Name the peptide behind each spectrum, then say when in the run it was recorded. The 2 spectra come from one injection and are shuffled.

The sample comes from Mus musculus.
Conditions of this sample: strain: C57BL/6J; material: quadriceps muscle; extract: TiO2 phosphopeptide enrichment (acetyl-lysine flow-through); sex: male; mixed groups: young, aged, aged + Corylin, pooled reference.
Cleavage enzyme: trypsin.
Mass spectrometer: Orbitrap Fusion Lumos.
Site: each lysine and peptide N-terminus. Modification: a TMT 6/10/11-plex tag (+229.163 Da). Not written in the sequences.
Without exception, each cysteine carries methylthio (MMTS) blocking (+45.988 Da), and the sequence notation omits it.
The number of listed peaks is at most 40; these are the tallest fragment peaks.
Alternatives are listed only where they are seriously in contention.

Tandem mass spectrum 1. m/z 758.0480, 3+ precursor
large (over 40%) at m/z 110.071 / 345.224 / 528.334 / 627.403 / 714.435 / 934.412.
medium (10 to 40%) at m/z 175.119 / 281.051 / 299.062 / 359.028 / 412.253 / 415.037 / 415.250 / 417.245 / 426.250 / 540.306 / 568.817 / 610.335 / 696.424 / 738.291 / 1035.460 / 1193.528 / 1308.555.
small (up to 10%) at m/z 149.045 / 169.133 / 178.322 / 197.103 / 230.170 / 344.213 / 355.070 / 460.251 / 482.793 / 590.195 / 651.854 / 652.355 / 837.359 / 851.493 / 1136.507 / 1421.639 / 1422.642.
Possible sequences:
- NALVSHLDGTTPVCEDIGR (confident)
Labelled peaks: 714.44 = b5, 110.07 = Imm-H, 934.41 = y8, 627.40 = b4, 528.33 = b3, 345.22 = y3, 696.42 = b5-H2O, 426.25 = b6^2, 540.31 = b8^2, 1193.53 = y11, 1308.56 = y12, 417.25 = b6-H2O^2, 415.25 = b2, 610.34 = b10-H2O^2, 738.29 = y6, 1035.46 = y9, 568.82 = b9^2, 175.12 = y1, 1422.64 = y13 M+1, 482.79 = b7^2, 590.20 = internal PVCED, 851.49 = b6, 460.25 = y4, 230.17 = intact tag, 1421.64 = y13, 344.21 = b1, 1136.51 = y10, 837.36 = y7
tR = 64.9 min

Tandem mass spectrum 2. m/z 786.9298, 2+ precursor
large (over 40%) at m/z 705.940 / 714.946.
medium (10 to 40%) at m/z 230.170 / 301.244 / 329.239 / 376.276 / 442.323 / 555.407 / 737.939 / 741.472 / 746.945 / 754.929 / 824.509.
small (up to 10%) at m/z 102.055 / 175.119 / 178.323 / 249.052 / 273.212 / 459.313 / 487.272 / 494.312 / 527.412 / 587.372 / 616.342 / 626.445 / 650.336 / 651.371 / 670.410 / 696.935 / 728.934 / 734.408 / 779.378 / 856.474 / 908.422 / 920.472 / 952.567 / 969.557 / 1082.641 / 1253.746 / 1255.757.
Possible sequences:
- VLIADT(+79.97)QM(+15.99)K (confident)
Labelled peaks: 737.94 = precursor-H3PO4^2, 230.17 = intact tag, 329.24 = b1, 754.93 = precursor-CH4SO^2, 442.32 = b2, 555.41 = b3, 741.47 = b5, 301.24 = a1, 376.28 = y1, 824.51 = b6-H3PO4, 626.45 = b4, 587.37 = y3-CH4SO, 952.57 = b7-H3PO4, 459.31 = y2-CH4SO, 734.41 = y4-H3PO4, 651.37 = y3, 920.47 = y6-H3PO4, 527.41 = a3
tR = 46.0 min